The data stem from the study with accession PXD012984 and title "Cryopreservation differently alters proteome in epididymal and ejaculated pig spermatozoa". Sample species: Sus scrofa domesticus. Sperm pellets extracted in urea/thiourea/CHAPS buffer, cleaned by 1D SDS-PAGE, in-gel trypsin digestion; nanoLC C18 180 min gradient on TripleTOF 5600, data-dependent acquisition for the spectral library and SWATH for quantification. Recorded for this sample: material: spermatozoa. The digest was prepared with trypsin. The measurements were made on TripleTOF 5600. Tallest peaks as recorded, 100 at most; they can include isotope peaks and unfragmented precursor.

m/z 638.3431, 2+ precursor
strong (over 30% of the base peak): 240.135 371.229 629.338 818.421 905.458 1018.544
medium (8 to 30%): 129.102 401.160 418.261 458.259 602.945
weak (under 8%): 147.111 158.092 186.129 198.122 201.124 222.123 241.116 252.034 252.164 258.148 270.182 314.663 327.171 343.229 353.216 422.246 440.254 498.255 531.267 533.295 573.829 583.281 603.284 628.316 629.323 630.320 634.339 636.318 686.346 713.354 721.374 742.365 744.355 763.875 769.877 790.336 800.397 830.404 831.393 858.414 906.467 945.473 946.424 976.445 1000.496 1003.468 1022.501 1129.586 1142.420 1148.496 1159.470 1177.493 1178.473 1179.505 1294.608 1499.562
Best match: EKISPSTDSLAK - very high
PTMs: none; Elemental formula: C54H94N14O21; Calculated monoisotopic mass: 1274.6718 Da; Error: -0.1 ppm; Backbone bonds with an ion: 9 of 11; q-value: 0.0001; Protein: A-kinase anchoring protein 4 (AKAP4, A0A286ZWH7); Position in protein: 538-549; Organism: Sus scrofa; Observed mass: 1274.672 Da
Annotation:
129.102  y_1-18
147.111  y_1
201.124  y_2-17
240.135  b_2-18
241.116  b_2-17
258.148  b_2
343.229  a_3
353.216  b_3-18
371.229  b_3
418.261  y_4
440.254  b_4-18
458.259  b_4
533.295  y_5
573.829  y_11(2+)
629.338  parent-18(2+)
634.339  y_6
721.374  y_7
818.421  y_8
858.414  b_8
905.458  y_9
906.467  y_9+i
1018.544  y_10
1129.586  b_11